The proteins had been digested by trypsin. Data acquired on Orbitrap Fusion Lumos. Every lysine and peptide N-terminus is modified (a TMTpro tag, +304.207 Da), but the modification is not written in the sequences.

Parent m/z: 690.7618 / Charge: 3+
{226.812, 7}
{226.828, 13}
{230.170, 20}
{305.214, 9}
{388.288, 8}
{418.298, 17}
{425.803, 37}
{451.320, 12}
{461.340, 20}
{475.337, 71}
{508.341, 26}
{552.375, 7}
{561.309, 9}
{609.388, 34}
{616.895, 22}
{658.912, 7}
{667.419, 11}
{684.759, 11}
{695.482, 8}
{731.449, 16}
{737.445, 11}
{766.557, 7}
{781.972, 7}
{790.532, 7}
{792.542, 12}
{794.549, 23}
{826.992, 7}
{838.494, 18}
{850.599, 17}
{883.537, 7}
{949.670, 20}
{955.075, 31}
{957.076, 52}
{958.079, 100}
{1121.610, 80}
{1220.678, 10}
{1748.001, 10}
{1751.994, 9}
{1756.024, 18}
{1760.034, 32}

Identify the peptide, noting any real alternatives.
LKVPGETQTGK (99%)

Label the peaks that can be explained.
305.214 intact tag; 418.298 b1; 425.803 b2++; 451.320 y1; 475.337 b3++; 508.341 y2; 552.375 b5++; 561.309 y8++; 609.388 y3; 616.895 b6++; 658.912 b7-NH3++; 667.419 b7++; 684.759 p-H2O+++; 731.449 b8++; 737.445 y4; 781.972 b9++; 826.992 y10++; 838.494 y5; 850.599 b2; 949.670 b3; 1121.610 y8; 1220.678 y9

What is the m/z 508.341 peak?
Peak m/z 508.341 -> y2: the last 2 residues (GK), charge 1+.